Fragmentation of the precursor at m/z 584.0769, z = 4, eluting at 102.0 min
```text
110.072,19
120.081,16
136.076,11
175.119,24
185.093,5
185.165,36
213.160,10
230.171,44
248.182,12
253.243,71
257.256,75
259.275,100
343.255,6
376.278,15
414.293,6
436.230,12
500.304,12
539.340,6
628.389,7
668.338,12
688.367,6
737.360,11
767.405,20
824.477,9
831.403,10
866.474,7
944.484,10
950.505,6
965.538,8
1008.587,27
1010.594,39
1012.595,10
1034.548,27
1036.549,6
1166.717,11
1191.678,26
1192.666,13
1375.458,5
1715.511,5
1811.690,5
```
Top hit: IVM[+15.9949]ELRADVVPK[+229.1629]TAENFR
Match confidence: 0.90
PTMs: oxidation on M3 and a TMT 6/10/11-plex tag on K12; Precursor error: +0.4 ppm; Protein's organism: Mytilus galloprovincialis; Stretches of unproven order: I1-V2, M3-D8, P11-K12, T13-E15, N16-F17
Annotation: 120.08 -> Imm-F | 175.12 -> y1 | 185.17 -> a2 | 213.16 -> b2 | 230.17 -> cleaved tag | 436.23 -> y3 | 737.36 -> y6 | 944.48 -> b8 | 1191.68 -> y8

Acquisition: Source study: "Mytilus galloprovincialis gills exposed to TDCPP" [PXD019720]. Source species: Mytilus galloprovincialis. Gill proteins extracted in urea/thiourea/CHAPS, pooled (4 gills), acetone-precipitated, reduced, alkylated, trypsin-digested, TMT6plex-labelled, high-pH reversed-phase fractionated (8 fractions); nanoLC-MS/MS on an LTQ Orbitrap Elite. Experimental condition: run type: fraction series; material: gills; mixed conditions: control, solvent control (acetone) and TDCPP 10 µg/L at 7 and 28 days; extract: high pH reversed-phase peptide fraction; fraction: fraction 5. enzyme=trypsin. Mass spectrometer: LTQ Orbitrap Elite.